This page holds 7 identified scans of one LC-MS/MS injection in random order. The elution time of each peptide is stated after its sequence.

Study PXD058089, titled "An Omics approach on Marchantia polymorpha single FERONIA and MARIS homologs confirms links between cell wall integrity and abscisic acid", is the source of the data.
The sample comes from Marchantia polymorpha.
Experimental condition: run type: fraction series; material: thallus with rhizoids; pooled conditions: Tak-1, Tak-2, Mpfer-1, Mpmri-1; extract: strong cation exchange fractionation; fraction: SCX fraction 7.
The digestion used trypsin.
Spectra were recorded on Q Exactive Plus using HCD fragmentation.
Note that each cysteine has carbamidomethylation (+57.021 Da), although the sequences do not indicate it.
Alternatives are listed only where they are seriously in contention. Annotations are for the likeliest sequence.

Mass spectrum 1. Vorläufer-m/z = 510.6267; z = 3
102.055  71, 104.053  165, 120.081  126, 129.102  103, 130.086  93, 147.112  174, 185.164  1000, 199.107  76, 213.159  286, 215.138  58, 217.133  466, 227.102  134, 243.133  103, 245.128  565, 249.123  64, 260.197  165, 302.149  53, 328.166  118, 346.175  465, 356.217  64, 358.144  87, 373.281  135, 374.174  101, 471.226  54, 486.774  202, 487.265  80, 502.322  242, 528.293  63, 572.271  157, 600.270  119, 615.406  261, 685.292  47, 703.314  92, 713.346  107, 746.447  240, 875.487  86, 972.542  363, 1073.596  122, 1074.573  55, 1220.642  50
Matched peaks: 102.055 is imm. E, 104.053 is imm. M, 120.081 is imm. F, 129.102 is y1-18, 130.086 is y1-17, 147.112 is y1, 185.164 is a2, 199.107 is TP internal, 213.159 is b2, 215.138 is IE-28 internal, 217.133 is PF-28 internal, 227.102 is PE internal, 243.133 is IE internal, 245.128 is PF internal, 249.123 is FT internal, 260.197 is y2, 328.166 is PFT-18 internal, 346.175 is PFT internal, 356.217 is IEI internal, 358.144 is PEM internal, 373.281 is y3, 374.174 is EMI internal, 471.226 is PEMI internal, 486.774 is y8^2, 502.322 is y4, 528.293 is y9-18^2, 572.271 is PFTPE internal, 600.270 is PEMIE internal, 615.406 is y5, 703.314 is PFTPEM internal, 746.447 is y6, 875.487 is y7, 972.542 is y8, 1073.596 is y9
Assignment: VIPFTPEMIEILK
Probability correct: 99%
Lower-ranked matches: none close
tR = 95.9 min

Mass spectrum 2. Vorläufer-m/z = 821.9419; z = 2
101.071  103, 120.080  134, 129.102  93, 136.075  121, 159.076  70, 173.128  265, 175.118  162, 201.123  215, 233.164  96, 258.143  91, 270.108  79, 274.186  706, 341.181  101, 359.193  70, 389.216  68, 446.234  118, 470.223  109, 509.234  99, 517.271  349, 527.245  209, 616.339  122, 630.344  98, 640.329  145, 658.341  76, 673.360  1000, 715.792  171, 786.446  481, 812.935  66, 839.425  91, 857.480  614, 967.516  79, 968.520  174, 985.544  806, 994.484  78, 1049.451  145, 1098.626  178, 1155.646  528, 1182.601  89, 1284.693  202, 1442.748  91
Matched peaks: 101.071 is imm. Q, 159.076 is GT internal, 173.128 is a2, 175.118 is y1, 201.123 is b2, 258.143 is b3, 274.186 is y2, 341.181 is b4-18, 359.193 is b4, 389.216 is y3, 446.234 is y4, 470.223 is b5-18, 517.271 is y5, 527.245 is b6-18, 616.339 is y6, 630.344 is a7, 640.329 is b7-18, 658.341 is b7, 673.360 is y7, 786.446 is y8, 812.935 is prec-18^2, 839.425 is b9-18, 857.480 is y9, 968.520 is y10-17, 985.544 is y10, 1098.626 is y11, 1155.646 is y12, 1284.693 is y13, 1442.748 is y15
Assignment: SLGTEGIQAIGVAGDVR
Probability correct: 99%
Lower-ranked matches: none close
tR = 78.5 min

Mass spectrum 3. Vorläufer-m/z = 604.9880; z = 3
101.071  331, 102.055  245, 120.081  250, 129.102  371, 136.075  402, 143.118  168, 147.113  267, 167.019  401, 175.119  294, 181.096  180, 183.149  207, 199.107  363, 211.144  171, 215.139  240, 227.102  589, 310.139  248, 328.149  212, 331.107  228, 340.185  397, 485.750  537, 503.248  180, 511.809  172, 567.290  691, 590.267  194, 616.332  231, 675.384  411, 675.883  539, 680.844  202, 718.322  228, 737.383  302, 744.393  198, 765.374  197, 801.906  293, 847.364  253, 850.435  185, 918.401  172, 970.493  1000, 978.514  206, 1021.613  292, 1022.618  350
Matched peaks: 101.071 is imm. Q, 102.055 is imm. E, 129.102 is y1-18, 136.075 is imm. Y, 147.113 is y1, 183.149 is a2, 211.144 is b2, 340.185 is b3, 485.750 is y8^2, 503.248 is PEIY internal, 567.290 is y14^3, 616.332 is b5, 680.844 is y11^2, 737.383 is y12^2, 744.393 is y6, 801.906 is y13^2, 850.435 is y14^2, 970.493 is y8
Assignment: LPEIYVQPEQDRPTK
Probability correct: 99%
Lower-ranked matches: none close
tR = 60.5 min

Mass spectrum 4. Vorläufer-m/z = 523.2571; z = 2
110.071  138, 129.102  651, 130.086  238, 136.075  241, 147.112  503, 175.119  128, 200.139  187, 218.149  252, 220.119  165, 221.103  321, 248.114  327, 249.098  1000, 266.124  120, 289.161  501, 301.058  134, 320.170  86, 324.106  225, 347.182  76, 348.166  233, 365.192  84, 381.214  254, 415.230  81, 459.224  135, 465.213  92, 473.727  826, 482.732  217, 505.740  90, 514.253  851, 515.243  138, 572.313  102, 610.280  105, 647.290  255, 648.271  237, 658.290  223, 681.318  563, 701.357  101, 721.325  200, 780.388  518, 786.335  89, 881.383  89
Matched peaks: 110.071 is imm. H, 129.102 is y1-18, 130.086 is y1-17, 136.075 is imm. Y, 147.112 is y1, 200.139 is y2-18, 218.149 is y2, 248.114 is b2-18, 249.098 is b2-17, 266.124 is b2, 347.182 is b3-18, 348.166 is b3-17, 365.192 is b3, 381.214 is y3, 459.224 is y8^2, 514.253 is prec-18^2, 610.280 is y5, 647.290 is b6-18, 648.271 is b6-17, 681.318 is y6, 780.388 is y7, 881.383 is b8-18
Assignment: QHVANDYAK
Probability correct: 99%
Lower-ranked matches: none close
tR = 7.7 min

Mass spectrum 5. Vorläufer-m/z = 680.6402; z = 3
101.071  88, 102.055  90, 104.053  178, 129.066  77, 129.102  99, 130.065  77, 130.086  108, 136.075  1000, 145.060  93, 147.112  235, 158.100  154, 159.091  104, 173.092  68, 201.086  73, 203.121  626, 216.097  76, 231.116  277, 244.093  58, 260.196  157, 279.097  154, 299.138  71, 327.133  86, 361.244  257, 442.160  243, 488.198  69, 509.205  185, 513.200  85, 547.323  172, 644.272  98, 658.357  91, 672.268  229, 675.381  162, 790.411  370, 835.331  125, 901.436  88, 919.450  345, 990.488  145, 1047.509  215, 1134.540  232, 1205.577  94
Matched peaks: 101.071 is imm. Q, 102.055 is imm. E, 104.053 is imm. M, 129.066 is GA internal, 129.102 is y1-18, 130.086 is y1-17, 136.075 is imm. Y, 145.060 is SG internal, 147.112 is y1, 159.091 is imm. W, 173.092 is AE-28 internal, 201.086 is AE internal, 203.121 is a2, 216.097 is ASG internal, 231.116 is b2, 244.093 is DQ internal, 260.196 is y2, 279.097 is YD internal, 299.138 is YY-28 internal, 327.133 is YY internal, 361.244 is y3, 442.160 is YDY internal, 509.205 is b4, 513.200 is DYYA internal, 547.323 is y4, 644.272 is a5, 658.357 is y5-17, 672.268 is b5, 675.381 is y5, 790.411 is y6, 835.331 is b6, 901.436 is y7-18, 919.450 is y7, 990.488 is y8, 1047.509 is y9, 1134.540 is y10, 1205.577 is y11
Assignment: MVYDYYASGAEDQWTLK
Probability correct: 99%
Lower-ranked matches: none close
tR = 82.6 min

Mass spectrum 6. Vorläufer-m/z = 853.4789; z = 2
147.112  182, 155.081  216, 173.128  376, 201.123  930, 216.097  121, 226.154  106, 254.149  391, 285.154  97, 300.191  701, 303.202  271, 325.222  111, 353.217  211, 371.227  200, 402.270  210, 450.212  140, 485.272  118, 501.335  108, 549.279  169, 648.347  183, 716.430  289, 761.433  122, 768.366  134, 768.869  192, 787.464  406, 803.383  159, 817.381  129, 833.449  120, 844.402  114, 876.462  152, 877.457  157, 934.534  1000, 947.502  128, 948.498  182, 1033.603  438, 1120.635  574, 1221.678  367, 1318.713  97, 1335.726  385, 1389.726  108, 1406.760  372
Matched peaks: 147.112 is y1, 173.128 is a2, 201.123 is b2, 216.097 is NT internal, 285.154 is VAN internal, 300.191 is b3, 303.202 is y3, 353.217 is b4-18, 371.227 is b4, 402.270 is y4, 485.272 is b5, 501.335 is y5, 716.430 is y7, 787.464 is y8, 934.534 is y9, 1033.603 is y10, 1120.635 is y11, 1221.678 is y12, 1335.726 is y13, 1389.726 is y14-17, 1406.760 is y14
Assignment: SLVANTSVFASQVVGVK
Probability correct: 99%
Lower-ranked matches: none close
tR = 83.0 min

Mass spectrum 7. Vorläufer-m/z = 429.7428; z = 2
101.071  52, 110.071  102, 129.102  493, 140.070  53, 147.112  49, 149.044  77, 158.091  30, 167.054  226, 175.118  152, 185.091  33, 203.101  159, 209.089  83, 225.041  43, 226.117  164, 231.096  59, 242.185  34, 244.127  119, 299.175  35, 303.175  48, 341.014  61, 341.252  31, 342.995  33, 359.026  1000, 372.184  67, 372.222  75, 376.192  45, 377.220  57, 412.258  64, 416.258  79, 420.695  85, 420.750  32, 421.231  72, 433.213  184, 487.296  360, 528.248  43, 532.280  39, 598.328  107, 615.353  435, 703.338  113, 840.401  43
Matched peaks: 101.071 is imm. Q, 158.091 is y1-17, 175.118 is y1, 226.117 is b2-18, 244.127 is b2, 303.175 is y2, 372.184 is b3, 416.258 is y3, 421.231 is prec-17^2, 487.296 is y4, 598.328 is y5-17, 615.353 is y5
Assignment: DKQALQR
Probability correct: 99%
Lower-ranked matches: none close
tR = 0.0 min